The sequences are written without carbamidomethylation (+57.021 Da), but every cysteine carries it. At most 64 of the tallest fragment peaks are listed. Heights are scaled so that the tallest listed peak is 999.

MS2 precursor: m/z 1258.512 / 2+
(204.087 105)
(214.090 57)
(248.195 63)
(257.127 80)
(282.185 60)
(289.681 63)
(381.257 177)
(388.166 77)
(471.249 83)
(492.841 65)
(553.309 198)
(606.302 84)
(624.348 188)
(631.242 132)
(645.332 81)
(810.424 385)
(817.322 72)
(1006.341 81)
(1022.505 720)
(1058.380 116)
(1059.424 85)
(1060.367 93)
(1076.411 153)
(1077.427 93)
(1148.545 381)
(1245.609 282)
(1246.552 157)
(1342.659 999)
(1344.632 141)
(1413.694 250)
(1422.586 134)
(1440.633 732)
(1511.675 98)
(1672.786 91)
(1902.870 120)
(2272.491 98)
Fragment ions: y2 +TR[Label:13C(6)] 282.185, y3 +V 381.257, y5 +GD 553.309, y6 +A 624.348, y7 +W 810.424, y9 +PD 1022.505, y13 1440.633, y14 +A 1511.675, b4 388.166, b6 +QD 631.242, b11 1076.411, y11-H3PO4 1148.545, y12-H3PO4 1245.609, y13-H3PO4 1342.659, y14-H3PO4 1413.694, y17-H3PO4 1672.786, b11-H2O 1058.380, internal QQ 257.127
Ranked matches:
1. MGAQQDDGSDAPPGS[Phospho]PDWAGDVTR[Label:13C(6)] [0.99]
Explained intensity: 75%
Cleavages seen: 10 of 23
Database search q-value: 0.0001
From protein: Rho guanine nucleotide exchange factor 17 (ARHGEF17, Q96PE2)
Species: Homo sapiens
Residues whose order the peaks leave open: M1-Q4, Q5-D6, D7-D10, P12-S15, P16-D17, G20-D21, T23-R24

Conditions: In terms of species, the sample is from Homo sapiens. The digesting enzyme was trypsin. Spectrometer: Q Exactive HF-X. These are deconvoluted peaks, so an ion of higher charge, the precursor included, can appear at its 1+ m/z.